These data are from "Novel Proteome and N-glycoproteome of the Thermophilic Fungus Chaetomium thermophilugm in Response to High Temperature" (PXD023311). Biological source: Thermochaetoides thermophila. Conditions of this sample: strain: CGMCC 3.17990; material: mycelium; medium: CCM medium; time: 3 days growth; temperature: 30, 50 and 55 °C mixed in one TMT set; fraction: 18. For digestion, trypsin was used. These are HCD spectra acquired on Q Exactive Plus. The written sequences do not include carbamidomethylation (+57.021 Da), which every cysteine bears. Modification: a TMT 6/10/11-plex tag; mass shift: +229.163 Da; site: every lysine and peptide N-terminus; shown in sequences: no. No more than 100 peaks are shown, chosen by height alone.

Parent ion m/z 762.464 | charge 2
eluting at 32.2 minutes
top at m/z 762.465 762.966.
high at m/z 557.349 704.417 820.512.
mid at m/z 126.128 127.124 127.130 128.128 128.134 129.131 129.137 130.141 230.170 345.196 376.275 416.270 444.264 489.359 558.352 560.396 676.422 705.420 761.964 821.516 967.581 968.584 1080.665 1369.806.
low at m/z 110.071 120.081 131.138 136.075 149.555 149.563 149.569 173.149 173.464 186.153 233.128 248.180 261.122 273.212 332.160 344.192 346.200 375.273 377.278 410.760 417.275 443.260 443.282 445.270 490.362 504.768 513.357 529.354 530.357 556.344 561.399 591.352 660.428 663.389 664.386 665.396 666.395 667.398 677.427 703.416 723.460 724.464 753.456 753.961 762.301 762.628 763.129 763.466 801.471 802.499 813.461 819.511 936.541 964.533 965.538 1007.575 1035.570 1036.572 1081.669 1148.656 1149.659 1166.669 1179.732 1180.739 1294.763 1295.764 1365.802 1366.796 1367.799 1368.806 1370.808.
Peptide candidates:
1. DVLFPYALK (prob. 99%)
Mods: only the fixed ones | Molecular formula: C69[13C]8H120N12[15N]2O17 | Explained intensity: 90% | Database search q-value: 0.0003 | Protein: Enolase-phosphatase E1 (UTR4, G0S509) | Species: Chaetomium thermophilum | Observed mass: 1522.913 Da
Ions assigned:
376.275 y1
489.359 y2
560.396 y3
723.460 y4
820.512 y5
410.760 y5²⁺
967.581 y6
1080.665 y7
1179.732 y8
345.196 b1
444.264 b2
557.349 b3
704.417 b4
801.471 b5
964.533 b6
1035.570 b7
1148.656 b8
416.270 a2
529.354 a3
676.422 a4
936.541 a6
1007.575 a7
753.456 parent-H2O²⁺
762.465 parent²⁺
233.128 internal PY-CO
261.122 internal PY
332.160 internal PYA
120.081 Imm-F
136.075 Imm-Y
230.170 intact tag
126.128 reporter
127.124 reporter
127.130 reporter
128.128 reporter
128.134 reporter
129.131 reporter
129.137 reporter
130.141 reporter
131.138 reporter
346.200 b1 13C
377.278 y1 13C
417.275 a2 13C
445.270 b2 13C
490.362 y2 13C
530.357 a3 13C
558.352 b3 13C
561.399 y3 13C
677.427 a4 13C
705.420 b4 13C
724.464 y4 13C
753.961 parent-H2O²⁺ 13C
762.966 parent²⁺ 13C
763.466 parent²⁺ 13C2
821.516 y5 13C
965.538 b6 13C
968.584 y6 13C
1036.572 b7 13C
1081.669 y7 13C
1149.659 b8 13C
1180.739 y8 13C